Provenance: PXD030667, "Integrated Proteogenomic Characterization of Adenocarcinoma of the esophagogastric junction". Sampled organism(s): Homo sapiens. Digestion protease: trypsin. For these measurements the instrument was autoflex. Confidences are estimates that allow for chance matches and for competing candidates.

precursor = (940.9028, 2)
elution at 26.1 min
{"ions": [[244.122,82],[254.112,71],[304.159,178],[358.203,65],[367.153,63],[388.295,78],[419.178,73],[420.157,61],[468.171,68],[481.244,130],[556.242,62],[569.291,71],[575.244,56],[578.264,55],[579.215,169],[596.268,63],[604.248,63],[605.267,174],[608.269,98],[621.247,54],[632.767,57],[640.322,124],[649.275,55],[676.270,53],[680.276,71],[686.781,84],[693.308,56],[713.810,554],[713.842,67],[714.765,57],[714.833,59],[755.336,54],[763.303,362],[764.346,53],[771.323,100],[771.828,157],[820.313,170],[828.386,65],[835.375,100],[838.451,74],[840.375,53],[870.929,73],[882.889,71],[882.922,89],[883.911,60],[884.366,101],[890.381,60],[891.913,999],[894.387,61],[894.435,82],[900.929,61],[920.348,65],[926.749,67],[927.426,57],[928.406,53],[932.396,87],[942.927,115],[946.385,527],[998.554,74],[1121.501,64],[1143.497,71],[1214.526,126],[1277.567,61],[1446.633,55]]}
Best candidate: IKDPDAS[Phospho]KPEDWDER - very high
Mods: phosphorylation on S7
Precursor mass error: -4.2 ppm
Matched intensity: 53%
Cleavages seen: 7 of 14
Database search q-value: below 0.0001
Protein's organism: Homo sapiens
Matched peaks: 891.913 p-H3PO4 2+, 713.810 y12-H3PO4 2+, 946.385 y7, 304.159 y2, 605.267 y4, 820.313 y13 2+, 579.215 int PDAS[Phospho]K, 771.828 y13-H3PO4 2+ M+1, 1214.526 y10-H3PO4, 640.322 b6, 884.366 y14 2+, 771.323 y13-H3PO4 2+, 835.375 y14-H3PO4 2+, 932.396 p-NH3 2+, 569.291 b5, 1143.497 b10-H2O, 621.247 y9 2+, 676.270 int PDAS[Phospho]KP